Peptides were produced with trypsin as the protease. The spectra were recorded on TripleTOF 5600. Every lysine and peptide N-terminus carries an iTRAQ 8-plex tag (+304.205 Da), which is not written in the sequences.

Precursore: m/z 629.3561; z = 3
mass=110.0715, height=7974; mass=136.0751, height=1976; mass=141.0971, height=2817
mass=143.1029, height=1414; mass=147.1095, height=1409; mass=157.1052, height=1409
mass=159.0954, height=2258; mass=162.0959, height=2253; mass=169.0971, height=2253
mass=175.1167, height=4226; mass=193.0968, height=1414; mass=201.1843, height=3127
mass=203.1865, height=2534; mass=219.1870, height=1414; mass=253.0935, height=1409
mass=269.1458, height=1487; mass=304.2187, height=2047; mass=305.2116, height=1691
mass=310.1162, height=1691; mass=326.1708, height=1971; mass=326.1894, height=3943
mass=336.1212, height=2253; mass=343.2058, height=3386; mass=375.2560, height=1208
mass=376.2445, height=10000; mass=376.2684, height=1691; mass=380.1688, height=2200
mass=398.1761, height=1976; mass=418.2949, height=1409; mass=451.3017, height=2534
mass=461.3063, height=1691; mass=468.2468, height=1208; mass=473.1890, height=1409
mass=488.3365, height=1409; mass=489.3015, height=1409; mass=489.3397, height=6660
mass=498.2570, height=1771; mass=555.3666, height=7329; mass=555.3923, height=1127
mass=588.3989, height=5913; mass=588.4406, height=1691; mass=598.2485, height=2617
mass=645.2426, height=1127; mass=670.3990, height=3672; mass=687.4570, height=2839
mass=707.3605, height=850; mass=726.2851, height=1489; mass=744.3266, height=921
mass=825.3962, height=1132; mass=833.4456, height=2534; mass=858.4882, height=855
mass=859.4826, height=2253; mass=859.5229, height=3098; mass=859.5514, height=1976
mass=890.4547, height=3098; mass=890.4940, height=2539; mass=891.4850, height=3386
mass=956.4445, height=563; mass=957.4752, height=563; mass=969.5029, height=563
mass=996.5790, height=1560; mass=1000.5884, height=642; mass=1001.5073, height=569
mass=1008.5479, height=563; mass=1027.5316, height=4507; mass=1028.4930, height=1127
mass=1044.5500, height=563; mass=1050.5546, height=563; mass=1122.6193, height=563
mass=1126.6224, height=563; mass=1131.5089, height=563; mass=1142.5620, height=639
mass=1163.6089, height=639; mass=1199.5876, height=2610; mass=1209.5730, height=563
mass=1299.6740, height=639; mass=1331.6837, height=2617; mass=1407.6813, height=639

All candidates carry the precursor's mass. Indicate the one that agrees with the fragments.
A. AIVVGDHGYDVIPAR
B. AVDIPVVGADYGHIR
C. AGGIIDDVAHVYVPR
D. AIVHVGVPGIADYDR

It is A, AIVVGDHGYDVIPAR. Matched b and y ions per candidate: 16 for A, 2 for B, 2 for C and 4 for D.

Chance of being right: 90%
Fragment annotation: 110.07 imm(H); 136.08 imm(Y); 157.11 y1-H2O; 169.10 int. PA; 175.12 y1; 253.09 int. DH; 305.21 whole tag; 310.12 int. GDH; 326.19 y3-NH3; 336.12 int. GYD; 343.21 y3; 376.24 b1; 489.34 b2; 555.37 y5; 588.40 b3; 670.40 y6; 687.46 b4; 833.45 y7; 859.52 b6; 890.45 y8; 996.58 b7; 1027.53 y9; 1142.56 y10; 1199.59 y11; 1331.68 b10